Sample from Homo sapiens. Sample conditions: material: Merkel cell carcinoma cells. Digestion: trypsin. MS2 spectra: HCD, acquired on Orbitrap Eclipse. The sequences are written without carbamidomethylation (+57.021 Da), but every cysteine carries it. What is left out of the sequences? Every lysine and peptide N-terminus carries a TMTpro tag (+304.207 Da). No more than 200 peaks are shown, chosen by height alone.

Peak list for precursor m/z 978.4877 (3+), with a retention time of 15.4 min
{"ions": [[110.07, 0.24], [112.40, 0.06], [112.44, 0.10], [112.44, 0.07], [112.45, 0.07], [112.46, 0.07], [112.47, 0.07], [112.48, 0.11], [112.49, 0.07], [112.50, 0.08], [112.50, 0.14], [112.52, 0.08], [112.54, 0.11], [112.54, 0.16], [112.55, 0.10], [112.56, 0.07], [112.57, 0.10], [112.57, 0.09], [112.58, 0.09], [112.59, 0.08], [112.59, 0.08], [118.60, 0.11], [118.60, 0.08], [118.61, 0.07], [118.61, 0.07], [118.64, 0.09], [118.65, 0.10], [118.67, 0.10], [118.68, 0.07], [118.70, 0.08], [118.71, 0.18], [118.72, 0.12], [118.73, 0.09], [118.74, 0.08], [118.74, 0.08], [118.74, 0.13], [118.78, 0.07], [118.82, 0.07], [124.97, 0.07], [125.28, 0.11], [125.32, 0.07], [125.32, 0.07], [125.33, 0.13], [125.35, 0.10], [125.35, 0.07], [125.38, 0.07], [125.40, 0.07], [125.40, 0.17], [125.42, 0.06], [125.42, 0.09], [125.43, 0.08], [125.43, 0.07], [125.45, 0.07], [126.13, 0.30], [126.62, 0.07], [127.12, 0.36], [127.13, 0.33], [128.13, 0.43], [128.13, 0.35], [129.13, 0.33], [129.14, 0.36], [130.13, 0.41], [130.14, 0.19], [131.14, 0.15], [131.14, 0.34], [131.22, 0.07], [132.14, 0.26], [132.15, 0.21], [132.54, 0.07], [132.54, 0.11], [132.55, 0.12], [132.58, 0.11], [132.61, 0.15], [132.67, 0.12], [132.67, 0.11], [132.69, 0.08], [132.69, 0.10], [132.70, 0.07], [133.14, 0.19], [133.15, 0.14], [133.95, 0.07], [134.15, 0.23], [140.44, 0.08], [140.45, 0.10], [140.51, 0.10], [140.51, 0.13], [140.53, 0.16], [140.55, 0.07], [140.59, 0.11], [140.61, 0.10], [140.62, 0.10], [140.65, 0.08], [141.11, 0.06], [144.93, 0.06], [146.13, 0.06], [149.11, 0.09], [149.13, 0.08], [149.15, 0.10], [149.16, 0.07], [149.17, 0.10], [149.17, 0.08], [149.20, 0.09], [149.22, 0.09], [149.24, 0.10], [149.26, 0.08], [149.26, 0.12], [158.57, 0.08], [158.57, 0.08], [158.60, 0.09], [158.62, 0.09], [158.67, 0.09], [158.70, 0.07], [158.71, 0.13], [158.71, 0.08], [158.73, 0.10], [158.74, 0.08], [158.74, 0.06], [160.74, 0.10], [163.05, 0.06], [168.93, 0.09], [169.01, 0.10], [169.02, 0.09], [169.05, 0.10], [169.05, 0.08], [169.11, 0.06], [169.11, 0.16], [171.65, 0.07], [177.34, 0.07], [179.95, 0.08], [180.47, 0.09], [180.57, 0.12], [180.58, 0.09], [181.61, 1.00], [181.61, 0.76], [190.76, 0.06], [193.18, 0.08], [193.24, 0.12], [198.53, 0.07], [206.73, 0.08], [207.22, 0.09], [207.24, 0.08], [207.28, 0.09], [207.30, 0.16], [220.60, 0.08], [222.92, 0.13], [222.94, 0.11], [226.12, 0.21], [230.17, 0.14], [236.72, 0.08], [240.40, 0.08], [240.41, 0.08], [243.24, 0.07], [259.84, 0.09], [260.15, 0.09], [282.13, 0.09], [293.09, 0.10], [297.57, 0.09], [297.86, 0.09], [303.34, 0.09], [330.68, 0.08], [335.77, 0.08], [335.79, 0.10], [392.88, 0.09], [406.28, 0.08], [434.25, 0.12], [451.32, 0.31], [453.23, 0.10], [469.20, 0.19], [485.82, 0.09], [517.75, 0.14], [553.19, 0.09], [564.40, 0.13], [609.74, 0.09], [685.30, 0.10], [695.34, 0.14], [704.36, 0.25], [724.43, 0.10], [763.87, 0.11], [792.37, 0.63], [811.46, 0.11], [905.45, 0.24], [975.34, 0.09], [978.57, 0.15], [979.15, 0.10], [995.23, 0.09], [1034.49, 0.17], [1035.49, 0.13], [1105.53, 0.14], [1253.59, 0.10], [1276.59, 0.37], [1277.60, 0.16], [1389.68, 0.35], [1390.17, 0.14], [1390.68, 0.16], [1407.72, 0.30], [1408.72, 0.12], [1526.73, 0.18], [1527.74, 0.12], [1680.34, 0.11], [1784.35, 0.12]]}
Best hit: EENDLEAGNLHPQQDQSCLK
Confidence in the match: confident, 99%
PTMs: only the fixed ones
Calculated monoisotopic mass: 2932.4482 Da
Backbone bonds with an ion: 12 of 19
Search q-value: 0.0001
Protein: Protein FAM184B (FAM184B, Q9ULE4)
Residues: 359-378
Organism: Homo sapiens
Precursor neutral mass: 2932.441 Da
Assigned peaks:
  451.32 y1
  564.40 y2
  724.43 y3
  811.46 y4
  1407.72 y9
  704.36 y9^2
  434.25 b1
  792.37 b4
  905.45 b5
  1034.49 b6
  1105.53 b7
  1276.59 b9
  1389.68 b10
  1526.73 b11
  763.87 b11^2
  469.20 internal PQQD
  110.07 immonium H
  126.13 tag reporter
  127.12 tag reporter
  127.13 tag reporter
  128.13 tag reporter
  128.13 tag reporter
  129.13 tag reporter
  129.14 tag reporter
  130.13 tag reporter
  130.14 tag reporter
  131.14 tag reporter
  131.14 tag reporter
  132.14 tag reporter
  132.15 tag reporter
  133.14 tag reporter
  133.15 tag reporter
  134.15 tag reporter
  1035.49 b6 iso1
  1277.60 b9 iso1
  1390.68 b10 iso1
  1408.72 y9 iso1
  1527.74 b11 iso1